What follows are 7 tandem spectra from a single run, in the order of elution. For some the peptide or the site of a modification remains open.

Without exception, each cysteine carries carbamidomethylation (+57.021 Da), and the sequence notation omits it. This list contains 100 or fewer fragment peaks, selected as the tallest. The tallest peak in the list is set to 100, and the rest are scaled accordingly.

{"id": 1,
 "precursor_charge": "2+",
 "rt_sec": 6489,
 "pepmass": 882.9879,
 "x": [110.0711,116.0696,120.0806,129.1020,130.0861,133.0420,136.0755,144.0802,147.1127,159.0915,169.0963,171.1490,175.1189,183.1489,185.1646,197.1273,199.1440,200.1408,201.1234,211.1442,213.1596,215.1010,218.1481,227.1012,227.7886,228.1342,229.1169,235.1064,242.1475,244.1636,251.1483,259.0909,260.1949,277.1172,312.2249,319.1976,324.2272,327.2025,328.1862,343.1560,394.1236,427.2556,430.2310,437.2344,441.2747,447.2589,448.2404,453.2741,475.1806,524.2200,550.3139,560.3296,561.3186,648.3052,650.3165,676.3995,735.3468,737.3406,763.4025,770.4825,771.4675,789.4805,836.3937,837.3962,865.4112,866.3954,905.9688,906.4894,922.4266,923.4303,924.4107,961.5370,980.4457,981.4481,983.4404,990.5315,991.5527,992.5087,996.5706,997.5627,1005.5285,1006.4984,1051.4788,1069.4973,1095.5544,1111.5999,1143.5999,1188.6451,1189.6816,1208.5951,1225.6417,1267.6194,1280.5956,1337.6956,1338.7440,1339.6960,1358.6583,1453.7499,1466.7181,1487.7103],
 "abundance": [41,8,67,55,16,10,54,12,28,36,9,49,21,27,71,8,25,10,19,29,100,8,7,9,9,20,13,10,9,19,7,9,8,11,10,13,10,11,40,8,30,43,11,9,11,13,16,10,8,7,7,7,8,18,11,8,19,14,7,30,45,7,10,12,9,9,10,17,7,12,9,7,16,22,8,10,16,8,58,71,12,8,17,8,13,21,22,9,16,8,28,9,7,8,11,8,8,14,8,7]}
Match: VLVDINNPEPLIQ(+0.98)TAK
Match confidence: 85%
Could also be: VLVDINN(+0.98)PEPLIQTAK, 10%
The peaks do not settle the modification site.
Elemental formula: C79H133N19O26
Theoretical neutral mass: 1763.9669 Da
Organism: Mus musculus
Precursor neutral mass: 1763.961 Da
Residues the ladder does not order: V1-L2, P8-E9, P10-L11
Matched peaks (first sequence): 129.1020 (y1-H2O), 130.0861 (y1-NH3), 147.1127 (y1), 185.1646 (a2), 200.1408 (y2-H2O), 201.1234 (y2-NH3), 213.1596 (b2), 218.1481 (y2), 312.2249 (b3), 319.1976 (y3), 324.2272 (internal PLI), 328.1862 (internal LVD), 427.2556 (b4), 430.2310 (y4-H2O), 448.2404 (y4), 453.2741 (internal EPLI), 561.3186 (y5), 771.4675 (y7), 997.5627 (y9), 1111.5999 (y10), 1225.6417 (y11), 1453.7499 (y13)

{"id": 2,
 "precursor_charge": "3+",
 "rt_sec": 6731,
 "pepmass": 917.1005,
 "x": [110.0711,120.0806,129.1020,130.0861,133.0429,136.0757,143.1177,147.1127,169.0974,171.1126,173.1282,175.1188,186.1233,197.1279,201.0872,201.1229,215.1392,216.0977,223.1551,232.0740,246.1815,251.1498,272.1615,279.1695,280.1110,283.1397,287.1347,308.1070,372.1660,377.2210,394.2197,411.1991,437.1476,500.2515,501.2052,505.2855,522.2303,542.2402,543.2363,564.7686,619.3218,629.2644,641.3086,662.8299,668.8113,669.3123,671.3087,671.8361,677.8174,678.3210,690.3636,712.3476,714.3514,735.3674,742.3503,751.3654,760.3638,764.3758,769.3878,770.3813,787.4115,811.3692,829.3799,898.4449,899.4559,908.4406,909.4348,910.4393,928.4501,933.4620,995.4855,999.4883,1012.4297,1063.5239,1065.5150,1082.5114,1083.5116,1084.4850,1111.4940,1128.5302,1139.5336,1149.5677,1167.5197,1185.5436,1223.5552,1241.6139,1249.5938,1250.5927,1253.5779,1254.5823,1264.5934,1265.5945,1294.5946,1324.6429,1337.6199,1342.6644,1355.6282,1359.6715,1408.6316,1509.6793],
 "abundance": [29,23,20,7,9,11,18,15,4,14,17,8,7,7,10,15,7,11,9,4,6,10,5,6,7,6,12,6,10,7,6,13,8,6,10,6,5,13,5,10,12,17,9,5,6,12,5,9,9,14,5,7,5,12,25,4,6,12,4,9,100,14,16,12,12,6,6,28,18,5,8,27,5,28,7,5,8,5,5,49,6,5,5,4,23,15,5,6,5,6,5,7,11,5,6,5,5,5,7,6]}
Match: unknown
Precursor neutral mass: 2748.280 Da

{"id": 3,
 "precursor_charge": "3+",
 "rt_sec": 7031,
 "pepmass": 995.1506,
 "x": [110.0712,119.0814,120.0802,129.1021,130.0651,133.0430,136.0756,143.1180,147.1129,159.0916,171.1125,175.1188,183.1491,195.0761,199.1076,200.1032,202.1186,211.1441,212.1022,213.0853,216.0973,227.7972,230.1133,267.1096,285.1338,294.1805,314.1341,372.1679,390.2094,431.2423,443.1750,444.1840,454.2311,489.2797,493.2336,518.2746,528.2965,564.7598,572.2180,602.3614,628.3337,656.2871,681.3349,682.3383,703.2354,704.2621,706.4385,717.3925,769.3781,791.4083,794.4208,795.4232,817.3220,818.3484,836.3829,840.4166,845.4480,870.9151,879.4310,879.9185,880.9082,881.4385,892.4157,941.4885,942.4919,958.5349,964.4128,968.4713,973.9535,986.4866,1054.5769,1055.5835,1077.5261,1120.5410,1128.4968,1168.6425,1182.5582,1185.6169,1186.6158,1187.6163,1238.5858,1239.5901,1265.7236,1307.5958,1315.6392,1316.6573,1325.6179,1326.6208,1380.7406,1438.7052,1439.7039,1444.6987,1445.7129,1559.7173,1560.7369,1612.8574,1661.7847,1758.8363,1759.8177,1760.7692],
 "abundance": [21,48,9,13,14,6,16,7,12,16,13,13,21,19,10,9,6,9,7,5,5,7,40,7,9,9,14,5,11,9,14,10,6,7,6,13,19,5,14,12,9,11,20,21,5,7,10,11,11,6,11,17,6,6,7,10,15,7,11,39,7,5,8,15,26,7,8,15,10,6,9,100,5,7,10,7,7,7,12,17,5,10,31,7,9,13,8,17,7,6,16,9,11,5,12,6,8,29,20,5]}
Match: FHAHYIAQCWSAEDPIPLQDLVSAGR as its M+2 isotope
Match confidence: 99%
Elemental formula: C134H197N37O39S
Theoretical neutral mass: 2980.4290 Da
Organism: Mus musculus
Precursor neutral mass: 2982.430 Da (M+2 peak)
Residues the ladder does not order: F1-H2, A3-H4, W10-E13, P15-I16, S23-G25
Matched peaks: 110.0712 (immonium H), 120.0802 (immonium F), 133.0430 (immonium C(cam)), 136.0756 (immonium Y), 159.0916 (immonium W), 175.1188 (y1), 216.0973 (internal SAG), 285.1338 (b2), 372.1679 (internal AHY), 390.2094 (y4), 454.2311 (internal PLQD), 489.2797 (y5), 493.2336 (b4), 528.2965 (y10^2+), 564.7598 (b9^2+), 602.3614 (y6), 656.2871 (b5), 717.3925 (y7), 769.3781 (b6), 840.4166 (b7), 845.4480 (y8), 958.5349 (y9), 968.4713 (b8), 1055.5835 (y10), 1128.4968 (b9), 1238.5858 (b21-NH3^2+), 1265.7236 (y12), 1380.7406 (y13)

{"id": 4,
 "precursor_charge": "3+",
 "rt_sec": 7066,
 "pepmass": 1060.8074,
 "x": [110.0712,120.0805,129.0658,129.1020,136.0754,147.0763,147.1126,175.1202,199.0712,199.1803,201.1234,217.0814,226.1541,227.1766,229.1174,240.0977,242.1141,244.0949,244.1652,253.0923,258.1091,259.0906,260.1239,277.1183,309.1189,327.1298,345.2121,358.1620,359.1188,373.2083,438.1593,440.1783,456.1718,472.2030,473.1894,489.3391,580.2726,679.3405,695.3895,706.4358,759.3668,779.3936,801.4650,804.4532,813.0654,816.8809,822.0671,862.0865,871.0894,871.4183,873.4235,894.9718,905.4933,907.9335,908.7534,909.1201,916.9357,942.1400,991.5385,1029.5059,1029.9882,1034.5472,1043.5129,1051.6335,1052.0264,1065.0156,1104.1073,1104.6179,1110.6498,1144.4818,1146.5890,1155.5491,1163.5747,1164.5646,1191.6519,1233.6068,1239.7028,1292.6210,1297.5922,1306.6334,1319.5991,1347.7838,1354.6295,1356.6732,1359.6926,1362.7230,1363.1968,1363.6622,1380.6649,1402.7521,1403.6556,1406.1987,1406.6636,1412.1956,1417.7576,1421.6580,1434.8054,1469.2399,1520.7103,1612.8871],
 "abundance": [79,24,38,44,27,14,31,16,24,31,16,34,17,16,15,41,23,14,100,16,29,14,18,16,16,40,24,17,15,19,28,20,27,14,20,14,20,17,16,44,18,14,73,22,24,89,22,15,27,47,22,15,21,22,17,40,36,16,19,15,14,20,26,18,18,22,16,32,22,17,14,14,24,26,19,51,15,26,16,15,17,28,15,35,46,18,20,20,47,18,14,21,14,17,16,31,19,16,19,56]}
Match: EQSELDQDLEDVEEVEEEETGEETKIK as its M+1 isotope
Match confidence: 85%
Elemental formula: C130H207N31O61
Theoretical neutral mass: 3178.4049 Da
Organism: Mus musculus
Precursor neutral mass: 3179.400 Da (M+1 peak)
Residues the ladder does not order: E1-Q2, S3-E14, G21-E23, T24-I26
Matched peaks: 129.1020 (y1-H2O), 147.1126 (y1), 240.0977 (b2-H2O), 258.1091 (b2), 327.1298 (b3-H2O), 456.1718 (b4-H2O), 489.3391 (y4), 804.4532 (y7), 816.8809 (y14-NH3^2+), 905.4933 (y8), 1034.5472 (y9), 1163.5747 (y10), 1292.6210 (y11), 1403.6556 (y12-H2O), 1421.6580 (y12), 1520.7103 (y13)

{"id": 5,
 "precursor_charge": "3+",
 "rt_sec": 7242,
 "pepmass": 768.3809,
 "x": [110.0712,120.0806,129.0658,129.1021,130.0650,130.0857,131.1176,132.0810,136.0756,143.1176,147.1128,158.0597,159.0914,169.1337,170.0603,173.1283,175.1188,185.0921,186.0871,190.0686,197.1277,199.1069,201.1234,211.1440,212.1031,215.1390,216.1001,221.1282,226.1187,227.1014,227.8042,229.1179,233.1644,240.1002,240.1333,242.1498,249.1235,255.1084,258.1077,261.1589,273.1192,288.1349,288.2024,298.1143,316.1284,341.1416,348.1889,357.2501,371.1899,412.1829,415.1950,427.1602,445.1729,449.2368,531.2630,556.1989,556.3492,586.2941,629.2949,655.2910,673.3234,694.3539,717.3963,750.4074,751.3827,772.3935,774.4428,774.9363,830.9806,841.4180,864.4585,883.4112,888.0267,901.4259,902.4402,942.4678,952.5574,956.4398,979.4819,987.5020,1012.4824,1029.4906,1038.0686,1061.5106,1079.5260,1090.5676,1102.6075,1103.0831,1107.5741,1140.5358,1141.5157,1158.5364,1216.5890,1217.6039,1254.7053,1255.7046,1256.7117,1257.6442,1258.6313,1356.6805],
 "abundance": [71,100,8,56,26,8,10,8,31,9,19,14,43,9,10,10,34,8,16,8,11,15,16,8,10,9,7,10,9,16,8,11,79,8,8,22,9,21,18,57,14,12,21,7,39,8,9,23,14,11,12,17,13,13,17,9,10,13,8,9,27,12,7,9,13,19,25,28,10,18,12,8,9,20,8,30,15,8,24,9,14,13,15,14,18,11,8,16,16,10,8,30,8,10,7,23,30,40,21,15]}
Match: IFLQEWEVVEQEVSHTSNK as its M+1 isotope
Match confidence: 95%
Elemental formula: C103H156N26O34
Theoretical neutral mass: 2301.1277 Da
Organism: Mus musculus
Precursor neutral mass: 2302.121 Da (M+1 peak)
Residues the ladder does not order: I1-F2, L3-E7, S17-N18
Matched peaks: 110.0712 (immonium H), 120.0806 (immonium F), 129.1021 (y1-H2O), 130.0857 (y1-NH3), 147.1128 (y1), 159.0914 (immonium W), 233.1644 (a2), 261.1589 (b2), 348.1889 (y3), 371.1899 (internal LQE), 415.1950 (internal WEV), 427.1602 (internal EWE-H2O), 445.1729 (internal EWE), 449.2368 (y4), 586.2941 (y5), 629.2949 (y11^2+), 673.3234 (y6), 772.3935 (y7), 883.4112 (y8-H2O), 901.4259 (y8), 956.4398 (y16-NH3^2+), 1012.4824 (y9-NH3), 1029.4906 (y9), 1140.5358 (y10-H2O), 1141.5157 (y10-NH3), 1158.5364 (y10), 1356.6805 (y12)

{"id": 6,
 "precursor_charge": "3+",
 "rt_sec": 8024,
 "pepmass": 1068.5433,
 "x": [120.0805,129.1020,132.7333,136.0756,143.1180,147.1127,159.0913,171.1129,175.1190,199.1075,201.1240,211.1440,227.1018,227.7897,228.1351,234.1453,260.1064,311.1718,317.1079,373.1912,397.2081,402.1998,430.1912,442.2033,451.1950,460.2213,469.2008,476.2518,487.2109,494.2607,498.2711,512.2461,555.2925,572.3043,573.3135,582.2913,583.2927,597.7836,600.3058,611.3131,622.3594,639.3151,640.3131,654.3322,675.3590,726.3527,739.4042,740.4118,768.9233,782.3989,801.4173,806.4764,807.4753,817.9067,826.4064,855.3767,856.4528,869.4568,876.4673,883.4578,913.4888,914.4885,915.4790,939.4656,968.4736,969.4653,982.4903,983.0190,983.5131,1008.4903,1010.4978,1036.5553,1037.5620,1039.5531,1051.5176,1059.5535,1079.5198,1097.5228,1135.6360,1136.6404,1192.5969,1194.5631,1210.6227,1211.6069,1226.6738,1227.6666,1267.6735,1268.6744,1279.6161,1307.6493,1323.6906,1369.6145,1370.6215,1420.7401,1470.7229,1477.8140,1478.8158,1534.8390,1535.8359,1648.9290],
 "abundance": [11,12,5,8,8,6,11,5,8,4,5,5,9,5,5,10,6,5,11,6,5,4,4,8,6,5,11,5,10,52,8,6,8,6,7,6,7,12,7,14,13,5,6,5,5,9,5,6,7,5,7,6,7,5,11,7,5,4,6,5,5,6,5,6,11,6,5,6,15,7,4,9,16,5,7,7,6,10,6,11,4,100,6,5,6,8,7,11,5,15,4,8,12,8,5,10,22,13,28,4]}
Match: GAMLSLATGLAHSGSDLSLLIPEIEDVYSSR as its M+1 isotope
Match confidence: 99%
Elemental formula: C139H228N36O48S
Theoretical neutral mass: 3201.6227 Da
Organism: Mus musculus
Precursor neutral mass: 3202.608 Da (M+1 peak)
Residues the ladder does not order: G1-M3, A7-L10, A11-S13, G14-L19, Y28-S30
Matched peaks: 136.0756 (immonium Y), 175.1190 (y1), 260.1064 (b3), 373.1912 (b4), 442.2033 (b5-H2O), 460.2213 (b5), 512.2461 (y4), 555.2925 (b6-H2O), 573.3135 (b6), 597.7836 (y10^2+), 611.3131 (y5), 654.3322 (y11^2+), 726.3527 (y6), 826.4064 (b18-H2O^2+), 855.3767 (y7), 915.4790 (b10), 968.4736 (y8), 1079.5198 (y9-H2O), 1097.5228 (y9), 1192.5969 (b13-H2O), 1194.5631 (y10), 1210.6227 (b13), 1307.6493 (y11), 1420.7401 (y12)

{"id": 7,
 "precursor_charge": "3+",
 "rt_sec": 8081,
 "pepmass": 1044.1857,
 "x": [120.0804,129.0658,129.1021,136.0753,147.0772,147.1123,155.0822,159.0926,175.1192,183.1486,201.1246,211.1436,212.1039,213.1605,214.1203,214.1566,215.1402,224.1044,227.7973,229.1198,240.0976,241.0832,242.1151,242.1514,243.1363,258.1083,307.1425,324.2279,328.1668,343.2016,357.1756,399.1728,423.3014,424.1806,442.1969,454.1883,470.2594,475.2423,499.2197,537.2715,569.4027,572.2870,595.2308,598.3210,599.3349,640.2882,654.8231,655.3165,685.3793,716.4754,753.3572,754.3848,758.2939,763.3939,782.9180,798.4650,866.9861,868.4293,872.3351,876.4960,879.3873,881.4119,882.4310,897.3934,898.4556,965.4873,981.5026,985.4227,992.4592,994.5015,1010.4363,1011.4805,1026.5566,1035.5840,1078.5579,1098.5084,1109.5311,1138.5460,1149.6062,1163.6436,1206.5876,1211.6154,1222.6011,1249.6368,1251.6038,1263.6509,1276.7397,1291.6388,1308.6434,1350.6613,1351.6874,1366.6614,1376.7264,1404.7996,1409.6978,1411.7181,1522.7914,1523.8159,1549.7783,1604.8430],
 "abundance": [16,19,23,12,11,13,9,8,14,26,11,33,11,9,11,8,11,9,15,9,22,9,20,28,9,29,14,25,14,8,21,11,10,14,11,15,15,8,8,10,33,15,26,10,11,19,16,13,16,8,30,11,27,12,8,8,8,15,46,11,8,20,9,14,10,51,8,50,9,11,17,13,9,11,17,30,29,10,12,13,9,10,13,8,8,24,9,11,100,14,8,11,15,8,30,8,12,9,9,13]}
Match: EQPGSPDWIQLDLQITPLLLNYCQCK as its M+1 isotope
Match confidence: 98%
Elemental formula: C139H217N35O43S2
Theoretical neutral mass: 3128.5311 Da
Organism: Mus musculus
Precursor neutral mass: 3129.535 Da (M+1 peak)
Residues the ladder does not order: E1-Q2, P3-S5, P6-L11, D12-Q14, P17-L18, C23-Q24
Matched peaks: 129.1021 (y1-H2O), 136.0753 (immonium Y), 147.1123 (y1), 159.0926 (immonium W), 224.1044 (internal PGS-H2O), 240.0976 (b2-H2O), 241.0832 (b2-NH3), 242.1151 (internal PGS), 258.1083 (b2), 307.1425 (y2), 324.2279 (internal PLL), 357.1756 (internal QLD), 470.2594 (internal IQLD), 499.2197 (b5), 595.2308 (y4), 654.8231 (y10^2+), 758.2939 (y5), 872.3351 (y6), 985.4227 (y7), 992.4592 (b9-H2O), 1098.5084 (y8), 1251.6038 (b11), 1291.6388 (y10-NH3), 1308.6434 (y10), 1350.6613 (y22-H2O^2+), 1409.6978 (y11), 1522.7914 (y12)

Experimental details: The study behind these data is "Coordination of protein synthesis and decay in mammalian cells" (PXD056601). The sample originates from Mus musculus. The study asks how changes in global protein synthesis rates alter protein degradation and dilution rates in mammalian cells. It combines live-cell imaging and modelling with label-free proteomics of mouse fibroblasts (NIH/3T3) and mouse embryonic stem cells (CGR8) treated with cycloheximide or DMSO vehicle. Proteins were digested with trypsin. Fragmentation by HCD; spectra measured on Orbitrap Exploris 480.